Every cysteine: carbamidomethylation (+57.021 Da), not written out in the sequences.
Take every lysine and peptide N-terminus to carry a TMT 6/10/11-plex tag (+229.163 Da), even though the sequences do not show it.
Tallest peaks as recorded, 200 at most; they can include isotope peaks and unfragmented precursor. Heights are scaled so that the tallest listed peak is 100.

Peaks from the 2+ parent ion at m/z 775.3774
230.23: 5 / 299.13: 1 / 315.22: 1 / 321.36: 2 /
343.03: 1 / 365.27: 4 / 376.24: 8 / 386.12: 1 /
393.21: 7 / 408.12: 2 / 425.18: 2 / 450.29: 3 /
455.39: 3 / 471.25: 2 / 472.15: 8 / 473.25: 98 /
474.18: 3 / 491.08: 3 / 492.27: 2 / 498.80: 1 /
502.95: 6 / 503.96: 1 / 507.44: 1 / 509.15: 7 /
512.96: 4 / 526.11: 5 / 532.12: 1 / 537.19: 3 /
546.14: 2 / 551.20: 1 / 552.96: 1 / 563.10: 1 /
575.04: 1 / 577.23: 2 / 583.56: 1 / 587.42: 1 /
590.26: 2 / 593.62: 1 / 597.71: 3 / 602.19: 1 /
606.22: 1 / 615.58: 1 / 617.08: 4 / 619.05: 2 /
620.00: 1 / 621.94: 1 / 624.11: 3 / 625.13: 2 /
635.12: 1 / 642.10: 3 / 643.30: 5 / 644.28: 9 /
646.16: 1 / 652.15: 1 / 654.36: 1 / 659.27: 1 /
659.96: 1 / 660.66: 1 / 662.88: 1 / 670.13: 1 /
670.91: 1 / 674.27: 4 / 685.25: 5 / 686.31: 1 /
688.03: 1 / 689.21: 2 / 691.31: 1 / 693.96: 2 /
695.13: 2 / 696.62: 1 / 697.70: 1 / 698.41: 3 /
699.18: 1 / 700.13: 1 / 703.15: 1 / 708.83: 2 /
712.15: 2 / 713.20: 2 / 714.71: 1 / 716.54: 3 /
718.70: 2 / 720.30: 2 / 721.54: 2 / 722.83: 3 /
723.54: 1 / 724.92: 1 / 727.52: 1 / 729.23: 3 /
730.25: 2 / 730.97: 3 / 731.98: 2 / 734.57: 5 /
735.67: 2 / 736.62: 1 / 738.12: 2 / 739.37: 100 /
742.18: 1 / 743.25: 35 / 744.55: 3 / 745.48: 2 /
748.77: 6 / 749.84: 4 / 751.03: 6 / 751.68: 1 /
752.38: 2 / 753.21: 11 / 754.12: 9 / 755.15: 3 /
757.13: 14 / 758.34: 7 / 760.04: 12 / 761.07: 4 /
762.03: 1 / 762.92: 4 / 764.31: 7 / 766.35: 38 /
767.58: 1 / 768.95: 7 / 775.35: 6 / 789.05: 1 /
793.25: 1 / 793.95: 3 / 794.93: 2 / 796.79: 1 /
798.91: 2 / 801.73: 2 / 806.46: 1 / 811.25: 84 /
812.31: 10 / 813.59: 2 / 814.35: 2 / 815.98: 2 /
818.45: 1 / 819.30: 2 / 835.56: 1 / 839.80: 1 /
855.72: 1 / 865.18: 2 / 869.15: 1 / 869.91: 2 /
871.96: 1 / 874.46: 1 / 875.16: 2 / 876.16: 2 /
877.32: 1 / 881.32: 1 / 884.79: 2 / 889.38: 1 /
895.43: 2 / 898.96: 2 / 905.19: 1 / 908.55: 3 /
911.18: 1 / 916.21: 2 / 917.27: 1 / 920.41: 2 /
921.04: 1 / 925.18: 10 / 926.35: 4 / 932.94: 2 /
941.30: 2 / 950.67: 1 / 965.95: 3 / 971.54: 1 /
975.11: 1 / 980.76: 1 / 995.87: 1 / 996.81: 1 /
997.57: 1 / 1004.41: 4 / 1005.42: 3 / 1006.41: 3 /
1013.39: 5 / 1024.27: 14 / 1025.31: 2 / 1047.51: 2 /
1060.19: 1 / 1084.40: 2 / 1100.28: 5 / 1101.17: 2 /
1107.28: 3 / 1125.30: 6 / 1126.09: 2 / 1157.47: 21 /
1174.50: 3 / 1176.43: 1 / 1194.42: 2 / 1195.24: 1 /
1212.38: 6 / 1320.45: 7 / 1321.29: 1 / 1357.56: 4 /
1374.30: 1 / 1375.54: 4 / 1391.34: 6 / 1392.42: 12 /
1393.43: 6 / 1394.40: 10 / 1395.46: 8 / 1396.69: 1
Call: YGSSDWVTSYR - 99%
Modifications: only the fixed ones
Mass error: -0.6 ppm
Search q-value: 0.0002
Neutral mass: 1548.740 Da
Residues whose order the peaks leave open: none
Marked peaks: 425.18 = y3 +SYR, 526.11 = y4 +T, 811.25 = y6 +WV, 1013.39 = y8 +SD, 1157.47 = y10 +GS, 393.21 = b1 +Y, 450.29 = b2 +G, 537.19 = b3 +S, 624.11 = b4 +S, 739.37 = b5 +D, 925.18 = b6 +W, 1024.27 = b7 +V, 1125.30 = b8 +T, 1212.38 = b9 +S, 1375.54 = b10 +Y, 1006.41 = b7-H2O, 1357.56 = b10-H2O, 365.27 = a1, 766.35 = prec-H2O(2+), 812.31 = y6 M+1, 1025.31 = b7 M+1

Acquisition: The biological source of the sample is Mus musculus. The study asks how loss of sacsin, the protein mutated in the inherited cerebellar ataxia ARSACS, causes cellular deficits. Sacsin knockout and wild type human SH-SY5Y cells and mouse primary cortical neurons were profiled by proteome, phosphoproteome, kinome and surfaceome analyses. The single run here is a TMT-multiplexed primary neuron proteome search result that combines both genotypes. enzyme=trypsin. MS2 fragmentation method: CID. The fragment scans are low resolution (about ±0.5 m/z).